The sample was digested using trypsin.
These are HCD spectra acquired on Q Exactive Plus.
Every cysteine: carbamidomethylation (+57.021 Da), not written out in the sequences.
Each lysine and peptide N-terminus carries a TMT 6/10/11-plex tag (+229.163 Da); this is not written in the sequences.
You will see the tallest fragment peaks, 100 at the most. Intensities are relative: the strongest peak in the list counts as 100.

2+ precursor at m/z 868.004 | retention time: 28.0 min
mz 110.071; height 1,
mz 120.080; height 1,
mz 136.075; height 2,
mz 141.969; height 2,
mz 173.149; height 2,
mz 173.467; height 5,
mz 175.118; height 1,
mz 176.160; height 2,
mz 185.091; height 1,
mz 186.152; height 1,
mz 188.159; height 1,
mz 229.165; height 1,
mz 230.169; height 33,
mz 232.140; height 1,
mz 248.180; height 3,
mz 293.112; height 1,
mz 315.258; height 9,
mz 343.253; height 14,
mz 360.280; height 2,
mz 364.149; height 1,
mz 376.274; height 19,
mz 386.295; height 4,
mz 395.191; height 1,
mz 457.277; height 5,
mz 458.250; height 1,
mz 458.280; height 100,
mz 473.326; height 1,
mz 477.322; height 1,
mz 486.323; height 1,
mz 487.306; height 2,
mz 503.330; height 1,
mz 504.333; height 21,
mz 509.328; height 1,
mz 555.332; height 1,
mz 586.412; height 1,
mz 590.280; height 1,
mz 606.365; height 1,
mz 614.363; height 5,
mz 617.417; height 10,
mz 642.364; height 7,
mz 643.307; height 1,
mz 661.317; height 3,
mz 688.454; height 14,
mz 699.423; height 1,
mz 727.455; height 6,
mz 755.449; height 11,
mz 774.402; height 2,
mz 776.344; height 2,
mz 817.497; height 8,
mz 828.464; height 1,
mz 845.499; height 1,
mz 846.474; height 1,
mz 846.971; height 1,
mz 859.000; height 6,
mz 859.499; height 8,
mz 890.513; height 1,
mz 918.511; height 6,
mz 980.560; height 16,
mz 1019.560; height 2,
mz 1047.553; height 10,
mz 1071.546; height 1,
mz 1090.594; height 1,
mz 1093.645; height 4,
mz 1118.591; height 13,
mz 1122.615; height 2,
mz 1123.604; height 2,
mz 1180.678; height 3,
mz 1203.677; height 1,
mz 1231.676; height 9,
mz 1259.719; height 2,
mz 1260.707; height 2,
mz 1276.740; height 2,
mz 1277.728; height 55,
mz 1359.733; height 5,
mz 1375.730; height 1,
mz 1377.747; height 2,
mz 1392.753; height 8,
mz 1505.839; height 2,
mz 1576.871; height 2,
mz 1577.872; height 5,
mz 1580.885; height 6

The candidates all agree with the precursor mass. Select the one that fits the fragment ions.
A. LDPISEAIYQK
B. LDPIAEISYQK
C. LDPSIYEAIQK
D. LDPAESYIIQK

Option C.

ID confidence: very strong, 99%
Labelled peaks:
mz,ion
458.280,b2
1277.728,y9
230.169,tag ion
504.333,y2
376.274,y1
980.560,y6
343.253,b1
688.454,y4
1118.591,b8
755.449,b5
617.417,y3
1047.553,b7
315.258,a1
1231.676,b9
817.497,y5
1392.753,y10
859.499,p-NH3++
642.364,b4
859.000,p-H2O++
918.511,b6
727.455,a5
1359.733,b10
1093.645,y7
661.317,internal-PSIYEA
1180.678,y8
487.306,y2-NH3
1259.719,y9-H2O
136.075,imm Y
1260.707,y9-NH3
1019.560,a7
364.149,internal-YEA
1375.730,y10-NH3
1203.677,a9
555.332,b3
185.091,internal-PS
890.513,a6
293.112,internal-YE
590.280,internal-PSIYE
486.323,y2-H2O
1090.594,a8